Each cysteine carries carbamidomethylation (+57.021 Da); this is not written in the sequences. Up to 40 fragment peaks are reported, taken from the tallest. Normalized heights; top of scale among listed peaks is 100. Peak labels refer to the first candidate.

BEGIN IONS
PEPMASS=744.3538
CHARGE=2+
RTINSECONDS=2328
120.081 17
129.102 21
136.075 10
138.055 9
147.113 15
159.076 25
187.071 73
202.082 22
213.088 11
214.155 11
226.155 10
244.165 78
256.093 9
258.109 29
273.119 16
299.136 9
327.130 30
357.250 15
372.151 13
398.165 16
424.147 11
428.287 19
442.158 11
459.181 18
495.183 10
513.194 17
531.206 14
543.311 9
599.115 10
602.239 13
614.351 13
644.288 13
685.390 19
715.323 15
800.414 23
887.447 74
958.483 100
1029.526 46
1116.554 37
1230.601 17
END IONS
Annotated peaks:
y1 147.11
y2 244.17
y3 357.25
y4 428.29
y5 543.31
y6 614.35
y7 685.39
y8 800.41
y9 887.45
y10 958.48
y11 1029.53
y12 1116.55
y13 1230.60
b2 187.07
b3 258.11
b4 372.15
b5 459.18
y1-H2O 129.10
y2-H2O 226.16
b5-NH3 442.16
b6-NH3 513.19
a2 159.08
int. NS 202.08
int. ANS 273.12
What it could be:
1. DAANSAASDAADALPK (confidence 0.99)
Explained intensity: 78%
Bonds covered: 14 of 15
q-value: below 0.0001
From protein: LEA domain protein (SMACR_05938, A0A8S8ZK75)
Measured neutral mass: 1486.693 Da

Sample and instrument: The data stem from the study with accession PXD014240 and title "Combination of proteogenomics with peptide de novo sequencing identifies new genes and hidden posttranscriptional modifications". Origin (species): Sordaria macrospora. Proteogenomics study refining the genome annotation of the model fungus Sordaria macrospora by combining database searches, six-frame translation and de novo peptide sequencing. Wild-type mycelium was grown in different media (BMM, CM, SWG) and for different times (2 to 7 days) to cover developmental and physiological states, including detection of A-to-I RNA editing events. Protease used: trypsin.